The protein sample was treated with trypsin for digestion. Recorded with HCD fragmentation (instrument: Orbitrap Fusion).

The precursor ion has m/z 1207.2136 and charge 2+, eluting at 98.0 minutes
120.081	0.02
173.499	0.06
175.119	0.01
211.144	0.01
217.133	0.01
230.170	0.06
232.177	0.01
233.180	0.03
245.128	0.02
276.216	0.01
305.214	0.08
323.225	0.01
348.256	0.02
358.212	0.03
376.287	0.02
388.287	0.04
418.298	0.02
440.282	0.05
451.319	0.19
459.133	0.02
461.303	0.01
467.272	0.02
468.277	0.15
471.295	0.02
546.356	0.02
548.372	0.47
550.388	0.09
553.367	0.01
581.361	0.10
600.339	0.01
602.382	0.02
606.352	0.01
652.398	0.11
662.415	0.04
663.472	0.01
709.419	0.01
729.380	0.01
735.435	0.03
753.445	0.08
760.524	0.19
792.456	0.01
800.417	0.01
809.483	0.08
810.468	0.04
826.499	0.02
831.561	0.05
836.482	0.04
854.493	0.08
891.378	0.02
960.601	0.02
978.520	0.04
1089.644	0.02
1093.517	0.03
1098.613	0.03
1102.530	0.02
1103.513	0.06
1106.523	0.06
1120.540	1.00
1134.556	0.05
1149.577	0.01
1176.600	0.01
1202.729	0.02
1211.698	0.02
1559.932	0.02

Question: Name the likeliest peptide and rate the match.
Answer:
1. [TMTpro]-YLATTPFLLEEAPIVK[TMTpro] | 99%

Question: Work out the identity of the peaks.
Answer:
ion	m/z
y1	451.319
y2	550.388
y3	663.472
y4	760.524
y5	831.561
y6	960.601
y7	1089.644
y8	1202.729
y11	1559.932
b1	468.277
b2	581.361
b3	652.398
b4	753.445
b5	854.493
b7	1098.613
b8	1211.698
b4-H2O	735.435
b5-H2O	836.482
a1	440.282
a2	553.367
a5	826.499
int PFL	358.212
int PFLL	471.295
int PFLLE	600.339
int PFLLEE	729.380
Imm-F	120.081
whole tag	305.214

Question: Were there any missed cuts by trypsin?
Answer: No, none.

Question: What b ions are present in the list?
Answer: b1, b2, b3, b4, b5, b7 and b8.